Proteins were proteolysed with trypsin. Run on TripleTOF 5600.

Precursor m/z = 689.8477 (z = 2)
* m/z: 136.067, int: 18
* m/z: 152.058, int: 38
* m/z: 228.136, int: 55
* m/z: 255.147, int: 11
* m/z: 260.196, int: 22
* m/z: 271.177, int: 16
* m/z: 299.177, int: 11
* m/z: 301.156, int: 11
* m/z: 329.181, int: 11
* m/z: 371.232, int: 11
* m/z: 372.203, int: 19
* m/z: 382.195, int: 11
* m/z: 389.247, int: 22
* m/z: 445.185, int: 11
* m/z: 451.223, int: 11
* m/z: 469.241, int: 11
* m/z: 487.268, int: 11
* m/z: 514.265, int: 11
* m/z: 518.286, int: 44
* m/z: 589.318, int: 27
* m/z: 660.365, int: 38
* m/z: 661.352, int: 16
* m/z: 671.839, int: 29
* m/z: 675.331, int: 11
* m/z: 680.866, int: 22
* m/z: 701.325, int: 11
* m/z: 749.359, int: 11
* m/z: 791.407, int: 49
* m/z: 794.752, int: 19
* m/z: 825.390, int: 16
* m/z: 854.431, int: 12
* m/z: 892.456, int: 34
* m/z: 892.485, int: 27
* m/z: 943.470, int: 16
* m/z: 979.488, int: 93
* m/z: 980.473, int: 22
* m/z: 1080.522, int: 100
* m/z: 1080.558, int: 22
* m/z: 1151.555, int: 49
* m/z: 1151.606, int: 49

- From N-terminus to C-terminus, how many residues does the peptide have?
  It has 14 residues.

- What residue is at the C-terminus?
  Lysine (K).

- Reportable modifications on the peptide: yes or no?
  Modifications to report: none.

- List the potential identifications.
  GAVATSTMAAEEIK
Chance of being right: 99%

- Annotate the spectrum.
  260.196 -> y2 | 389.247 -> y3 | 518.286 -> y4 | 589.318 -> y5 | 660.365 -> y6 | 791.407 -> y7 | 892.456 -> y8 | 979.488 -> y9 | 1080.522 -> y10 | 1151.555 -> y11 | 661.352 -> y13++ | 228.136 -> b3 | 299.177 -> b4 | 371.232 -> y3-H2O | 469.241 -> b6-H2O | 701.325 -> b8-H2O | 271.177 -> a4